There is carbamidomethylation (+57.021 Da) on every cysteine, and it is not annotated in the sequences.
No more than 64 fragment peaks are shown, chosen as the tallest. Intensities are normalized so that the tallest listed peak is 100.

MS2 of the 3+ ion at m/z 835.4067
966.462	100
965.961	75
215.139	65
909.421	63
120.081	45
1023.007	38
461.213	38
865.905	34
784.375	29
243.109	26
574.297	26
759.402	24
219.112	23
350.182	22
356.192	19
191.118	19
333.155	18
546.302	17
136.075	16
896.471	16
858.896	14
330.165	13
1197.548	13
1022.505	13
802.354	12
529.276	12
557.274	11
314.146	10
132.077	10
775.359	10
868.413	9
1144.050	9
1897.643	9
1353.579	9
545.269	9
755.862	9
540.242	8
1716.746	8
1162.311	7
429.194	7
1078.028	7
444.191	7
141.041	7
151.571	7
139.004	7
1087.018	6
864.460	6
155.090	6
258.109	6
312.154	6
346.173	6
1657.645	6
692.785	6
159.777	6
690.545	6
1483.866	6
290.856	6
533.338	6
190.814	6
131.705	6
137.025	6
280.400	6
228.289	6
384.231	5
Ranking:
1. FANQILSYGAELDADHPGFKDPV (prob. 99%)
Precursor mass error: -1.5 ppm
Bonds covered: 12 of 22
Protein's organism: Homo sapiens
Order taken from the database: F1-A2, A10-L12, D13-H16, P17-K20, P22-V23
Ions assigned: 120.081 is immonium F, 136.075 is immonium Y, 191.118 is a2, 215.139 is y2, 219.112 is b2, 243.109 is NQ internal, 258.109 is GAE internal, 312.154 is y3-H2O, 314.146 is ANQ internal, 330.165 is y3, 333.155 is b3, 356.192 is NQI internal, 429.194 is AELD internal, 444.191 is b4-NH3, 461.213 is b4, 545.269 is PGFKD internal, 546.302 is a5, 557.274 is b5-NH3, 574.297 is b5, 755.862 is y14++, 759.402 is y7, 775.359 is y15-H2O++, 784.375 is y15++, 865.905 is y16++, 909.421 is y17++, 965.961 is y18++, 966.462 is y18++ iso1, 1022.505 is y19++, 1078.028 is y20-NH3++, 1197.548 is y11

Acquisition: The biological material was derived from Homo sapiens. Experimental condition: clinical group: histologically normal; time: adult; material: liver; extract: basic reversed-phase peptide fractionation; method: basic reversed-phase fractionation, LTQ Orbitrap Velos; fraction: 20. Fragmentation by HCD.